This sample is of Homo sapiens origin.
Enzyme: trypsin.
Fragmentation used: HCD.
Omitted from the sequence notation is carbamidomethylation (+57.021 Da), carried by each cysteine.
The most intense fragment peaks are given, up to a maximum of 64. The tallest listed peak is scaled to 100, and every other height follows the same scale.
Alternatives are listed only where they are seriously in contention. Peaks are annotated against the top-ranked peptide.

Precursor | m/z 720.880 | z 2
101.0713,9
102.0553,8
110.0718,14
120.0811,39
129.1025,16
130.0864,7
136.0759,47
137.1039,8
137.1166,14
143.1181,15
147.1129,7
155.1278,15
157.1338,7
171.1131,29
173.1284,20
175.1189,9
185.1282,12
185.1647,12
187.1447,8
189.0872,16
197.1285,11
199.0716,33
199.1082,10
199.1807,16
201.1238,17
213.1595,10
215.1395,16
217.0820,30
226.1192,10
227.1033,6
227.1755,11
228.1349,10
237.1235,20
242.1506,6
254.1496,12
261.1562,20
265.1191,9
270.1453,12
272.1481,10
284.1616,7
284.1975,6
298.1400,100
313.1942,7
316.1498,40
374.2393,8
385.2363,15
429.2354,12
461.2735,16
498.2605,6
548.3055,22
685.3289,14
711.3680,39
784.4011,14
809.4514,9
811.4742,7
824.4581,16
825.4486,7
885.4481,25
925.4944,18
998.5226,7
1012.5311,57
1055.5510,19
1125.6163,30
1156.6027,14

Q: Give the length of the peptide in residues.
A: 13 residues long.

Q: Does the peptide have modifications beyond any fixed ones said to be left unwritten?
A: Modifications to report: none.

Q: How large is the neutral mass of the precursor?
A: 1439.745 Da = 2 × (m/z − 1.00728).

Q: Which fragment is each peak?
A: 298.14 = b3-H2O | 1012.53 = y9 | 136.08 = immonium Y | 316.15 = b3 | 711.37 = y6 | 199.07 = b2-H2O | 217.08 = b2 | 1125.62 = y10 | 548.31 = y5 | 173.13 = internal TV-CO | 261.16 = y2 | 925.49 = y8 | 201.12 = internal TV | 189.09 = a2 | 215.14 = internal TL | 129.10 = y1-H2O | 824.46 = y7 | 461.27 = y4 | 429.24 = b4 | 185.16 = internal VL-CO | 197.13 = internal TL-H2O | 213.16 = internal VL | 228.13 = internal LN | 187.14 = internal TL-CO | 374.24 = y3 | 147.11 = y1 | 130.09 = y1-NH3 | 498.26 = b5-H2O

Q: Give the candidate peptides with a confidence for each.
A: DTVLSTLYSSLNK
Confidence in the match: highly likely
Alternative assignments: -

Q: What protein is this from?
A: WD repeat- and FYVE domain-containing protein 4 (WDFY4, Q6ZS81), residues 2004 to 2016.

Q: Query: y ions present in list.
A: y1, y2, y3, y4, y5, y6, y7, y8, y9 and y10.

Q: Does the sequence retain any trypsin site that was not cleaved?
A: None were missed.